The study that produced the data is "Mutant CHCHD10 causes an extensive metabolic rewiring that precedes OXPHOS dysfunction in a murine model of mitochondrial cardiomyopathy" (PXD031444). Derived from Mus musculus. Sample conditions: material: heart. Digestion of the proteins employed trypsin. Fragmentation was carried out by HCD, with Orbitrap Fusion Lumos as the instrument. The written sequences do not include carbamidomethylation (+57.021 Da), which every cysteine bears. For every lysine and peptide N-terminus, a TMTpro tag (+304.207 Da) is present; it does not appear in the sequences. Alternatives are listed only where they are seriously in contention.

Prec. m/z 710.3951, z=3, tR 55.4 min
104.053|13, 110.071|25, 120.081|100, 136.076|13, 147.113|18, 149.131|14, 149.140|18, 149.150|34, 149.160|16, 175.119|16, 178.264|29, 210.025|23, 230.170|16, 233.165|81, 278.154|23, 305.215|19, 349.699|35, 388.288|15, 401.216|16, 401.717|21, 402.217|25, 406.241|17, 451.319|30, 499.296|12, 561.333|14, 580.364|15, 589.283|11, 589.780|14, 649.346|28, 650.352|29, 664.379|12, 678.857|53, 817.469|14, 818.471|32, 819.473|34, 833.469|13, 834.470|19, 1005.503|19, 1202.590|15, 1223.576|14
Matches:
- QGAHIIVTPEDGIYGVR	fairly high, 90%
Mods: only the fixed ones
Calculated mass: 2128.1601 Da
Precursor mass error: +1.6 ppm
Backbone bonds with an ion: 6 of 16
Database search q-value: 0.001
Protein: Pantetheinase (Vnn1, Q9Z0K8)
Position in protein: 72-88
Species: Mus musculus
Order taken from the database: Q1-A3, I6-T8, P9-D11, G12-V16
Assigned peaks: imm(H) (110.071); imm(Y) (136.076); y1 (175.119); tag ion (305.215); b4(2+) (349.699); b5(2+) (406.241); b3 (561.333); y6 (664.379); y9 (1005.503)